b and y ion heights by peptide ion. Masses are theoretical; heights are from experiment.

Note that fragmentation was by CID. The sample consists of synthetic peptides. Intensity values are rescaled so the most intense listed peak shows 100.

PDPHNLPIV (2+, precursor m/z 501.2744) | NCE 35
```text
213.087 : 14 "b2"
231.170 : 4 "y2"
310.140 : 5 "b3"
328.223 : 34 "y3"
337.666 : 5 "b6^2"
386.193 : 79 "b7^2"
395.235 : 2 "y7^2"
441.307 : 16 "y4"
442.735 : 100 "b8^2"
447.199 : 12 "b4"
452.748 : 4 "y8^2"
555.350 : 4 "y5"
561.242 : 14 "b5"
674.326 : 55 "b6"
692.409 : 1 "y6"
771.378 : 6 "b7"
789.462 : 15 "y7"
884.462 : 16 "b8"
```

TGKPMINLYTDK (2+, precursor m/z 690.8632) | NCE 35
```text
287.171 : 8 "b3"
363.187 : 2 "y3"
384.224 : 2 "b4"
428.241 : 1 "b8^2"
499.255 : 2 "y8^2"
515.265 : 3 "b5"
526.251 : 6 "y4"
547.781 : 5 "y9^2"
560.297 : 2 "b10^2"
611.829 : 24 "y10^2"
628.349 : 5 "b6"
639.335 : 1 "y5"
640.339 : 3 "y11^2"
753.378 : 5 "y6"
855.476 : 2 "b8"
866.462 : 4 "y7"
997.502 : 3 "y8"
1018.539 : 2 "b9"
1094.555 : 100 "y9"
1119.587 : 1 "b10"
1234.614 : 3 "b11"
```

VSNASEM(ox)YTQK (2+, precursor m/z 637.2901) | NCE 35
```text
187.108 : 1 "b2"
275.171 : 4 "y2"
301.151 : 8 "b3"
372.188 : 21 "b4"
376.219 : 13 "y3"
451.700 : 1 "y7^2"
459.220 : 5 "b5"
487.218 : 3 "y8^2"
539.282 : 17 "y4"
544.240 : 46 "y9^2"
588.262 : 32 "b6"
686.318 : 21 "y5"
735.298 : 6 "b7"
815.360 : 33 "y6"
898.361 : 8 "b8"
902.392 : 100 "y7"
973.430 : 23 "y8"
999.409 : 6 "b9"
1087.472 : 13 "y9"
1127.467 : 11 "b10"
1174.505 : 4 "y10"
```

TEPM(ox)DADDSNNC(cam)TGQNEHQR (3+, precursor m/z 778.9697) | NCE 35
```text
837.830 : 6 "y14^2"
930.862 : 6 "y16^2"
1052.906 : 100 "y18^2"
```

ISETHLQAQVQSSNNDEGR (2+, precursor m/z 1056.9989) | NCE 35
```text
361.183 : 22 "y3"
431.214 : 3 "b4"
476.210 : 3 "y4"
568.273 : 32 "b5"
590.253 : 4 "y5"
617.276 : 3 "y11^2"
661.839 : 4 "b12^2"
681.357 : 43 "b6"
704.296 : 17 "y6"
705.355 : 92 "b13^2"
716.824 : 3 "y13^2"
773.366 : 5 "y14^2"
791.328 : 35 "y7"
809.415 : 48 "b7"
819.398 : 1 "b15^2"
841.896 : 42 "y15^2"
876.911 : 3 "b16^2"
878.360 : 81 "y8"
880.452 : 39 "b8"
892.420 : 51 "y16^2"
941.432 : 4 "b17^2"
956.941 : 17 "y17^2"
969.943 : 1 "b18^2"
1000.457 : 6 "y18^2"
1006.418 : 61 "y9"
1008.511 : 65 "b9"
1105.487 : 73 "y10"
1107.579 : 55 "b10"
1233.545 : 49 "y11"
1235.638 : 51 "b11"
1304.583 : 100 "y12"
1322.670 : 10 "b12"
1409.702 : 68 "b13"
1432.641 : 83 "y13"
1523.745 : 5 "b14"
1545.725 : 47 "y14"
1637.788 : 4 "b15"
1682.784 : 5 "y15"
1752.815 : 30 "b16"
1783.832 : 1 "y16"
1881.857 : 12 "b17"
1938.879 : 3 "b18"
```

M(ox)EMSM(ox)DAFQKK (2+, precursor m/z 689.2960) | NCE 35
```text
275.208 : 11 "y2"
277.085 : 23 "b2"
403.266 : 14 "y3"
408.126 : 30 "b3"
495.158 : 5 "b4"
550.335 : 30 "y4"
551.257 : 84 "y9^2"
615.778 : 33 "y10^2"
621.372 : 100 "y5"
642.193 : 6 "b5"
736.399 : 17 "y6"
757.220 : 45 "b6"
828.257 : 17 "b7"
883.434 : 16 "y7"
970.466 : 78 "y8"
975.326 : 11 "b8"
1101.507 : 33 "y9"
1103.384 : 28 "b9"
1230.549 : 11 "y10"
1231.479 : 19 "b10"
```

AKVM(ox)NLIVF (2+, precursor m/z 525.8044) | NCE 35
```text
166.086 : 20 "y1"
200.139 : 3 "b2"
265.155 : 56 "y2"
299.208 : 2 "b3"
378.239 : 4 "y3"
393.731 : 9 "b7^2"
443.265 : 54 "b8^2"
446.243 : 5 "b4"
491.323 : 2 "y4"
560.286 : 3 "b5"
605.366 : 3 "y5"
673.370 : 8 "b6"
786.454 : 100 "b7"
851.470 : 1 "y7"
885.523 : 59 "b8"
```

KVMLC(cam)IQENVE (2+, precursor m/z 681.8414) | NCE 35
```text
247.129 : 4 "y2"
359.211 : 5 "b3"
361.172 : 3 "y3"
472.295 : 27 "b4"
490.214 : 4 "y4"
501.759 : 4 "b8^2"
558.781 : 24 "b9^2"
608.315 : 100 "b10^2"
618.273 : 15 "y5"
632.326 : 13 "b5"
731.357 : 8 "y6"
745.410 : 30 "b6"
873.469 : 16 "b7"
891.388 : 12 "y7"
1002.511 : 10 "b8"
1004.472 : 9 "y8"
1116.554 : 16 "b9"
1135.512 : 3 "y9"
1215.622 : 9 "b10"
```

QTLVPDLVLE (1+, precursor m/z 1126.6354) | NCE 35
```text
343.198 : 1 "b3"
442.266 : 3 "b4"
539.319 : 3 "b5"
654.346 : 9 "b6"
685.377 : 100 "y6"
767.430 : 19 "b7"
784.445 : 8 "y7"
866.498 : 42 "b8"
897.529 : 14 "y8"
979.582 : 38 "b9"
998.577 : 3 "y9"
```

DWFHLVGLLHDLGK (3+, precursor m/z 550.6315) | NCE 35
```text
204.134 : 4 "y2"
285.156 : 20 "y5^2"
302.114 : 25 "b2"
317.218 : 30 "y3"
341.698 : 9 "y6^2"
350.166 : 1 "b5^2"
398.240 : 8 "y7^2"
399.700 : 3 "b6^2"
426.751 : 13 "y8^2"
428.211 : 3 "b7^2"
432.245 : 15 "y4"
449.182 : 3 "b3"
476.285 : 10 "y9^2"
484.753 : 8 "b8^2"
532.827 : 22 "y10^2"
541.295 : 8 "b9^2"
569.304 : 39 "y5"
586.241 : 6 "b4"
601.356 : 77 "y11^2"
609.825 : 15 "b10^2"
667.338 : 67 "b11^2"
674.890 : 100 "y12^2"
682.388 : 18 "y6"
699.325 : 8 "b5"
723.880 : 9 "b12^2"
752.391 : 22 "b13^2"
795.472 : 3 "y7"
798.393 : 7 "b6"
852.494 : 16 "y8"
855.415 : 12 "b7"
951.562 : 11 "y9"
968.499 : 18 "b8"
1064.646 : 9 "y10"
1081.583 : 8 "b9"
```

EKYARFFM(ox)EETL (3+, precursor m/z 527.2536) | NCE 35
```text
233.150 : 11 "y2"
471.745 : 4 "b7^2"
545.263 : 4 "b8^2"
609.784 : 4 "b9^2"
674.306 : 32 "b10^2"
724.829 : 100 "b11^2"
725.855 : 88 "y11^2"
```

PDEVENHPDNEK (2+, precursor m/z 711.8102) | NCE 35
```text
213.087 : 3 "b2"
276.155 : 2 "y2"
342.130 : 17 "b3"
390.198 : 27 "y3"
441.198 : 9 "b4"
491.715 : 3 "y8^2"
505.225 : 6 "y4"
541.249 : 4 "y9^2"
570.241 : 13 "b5"
602.278 : 100 "y5"
605.770 : 34 "y10^2"
638.757 : 18 "b11^2"
663.284 : 26 "y11^2"
684.284 : 24 "b6"
739.337 : 21 "y6"
821.342 : 83 "b7"
853.380 : 29 "y7"
918.395 : 2 "b8"
982.422 : 22 "y8"
1033.422 : 32 "b9"
1081.491 : 16 "y9"
1147.465 : 5 "b10"
1210.533 : 4 "y10"
1276.508 : 13 "b11"
1325.560 : 1 "y11"
```